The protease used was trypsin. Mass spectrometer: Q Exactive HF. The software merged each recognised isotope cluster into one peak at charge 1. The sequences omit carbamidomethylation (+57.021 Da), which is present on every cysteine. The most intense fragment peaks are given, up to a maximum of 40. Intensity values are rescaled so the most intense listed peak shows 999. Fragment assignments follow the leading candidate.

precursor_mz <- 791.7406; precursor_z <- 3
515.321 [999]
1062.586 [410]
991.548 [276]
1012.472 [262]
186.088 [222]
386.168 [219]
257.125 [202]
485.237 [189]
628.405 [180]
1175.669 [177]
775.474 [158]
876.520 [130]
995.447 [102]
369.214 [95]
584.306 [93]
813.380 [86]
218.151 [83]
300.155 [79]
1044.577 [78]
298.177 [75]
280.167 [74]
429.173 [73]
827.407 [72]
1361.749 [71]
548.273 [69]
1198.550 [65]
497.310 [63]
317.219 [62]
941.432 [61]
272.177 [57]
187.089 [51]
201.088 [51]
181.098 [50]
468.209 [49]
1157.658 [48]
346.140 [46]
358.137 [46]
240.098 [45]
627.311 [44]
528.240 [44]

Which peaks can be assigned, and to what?
218.15 y2 +AK, 317.22 y3 +V, 515.32 y5 +PT, 628.41 y6 +I, 775.47 y7 +F, 876.52 y8 +T, 991.55 y9 +D, 1062.59 y10 +A, 1175.67 y11 +L, 1361.75 y12 +W, 186.09 b2 +NA, 257.13 b3 +A, 386.17 b4 +E, 485.24 b5 +V, 584.31 b6 +V, 813.38 b8 +ND, 941.43 b9 +Q, 1012.47 b10 +A, 1198.55 b11 +W, 497.31 y5-H2O, 1044.58 y10-H2O, 1157.66 y11-H2O, 240.10 b3-NH3, 468.21 b5-NH3, 995.45 b10-NH3, 201.09 internal AE, 280.17 internal PTV-H2O, 298.18 internal PTV, 300.16 internal AEV, 358.14 internal NDQ, 369.21 internal PTVA, 429.17 internal NDQA

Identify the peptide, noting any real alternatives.
1) NAAEVVNDQAWLADTFIPTVAK 99%

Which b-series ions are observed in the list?
b2, b3, b4, b5, b6, b8, b9, b10 and b11.

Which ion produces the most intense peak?
m/z 515.321 is labelled y5, which refers to the last 5 residues (PTVAK), charge 1+.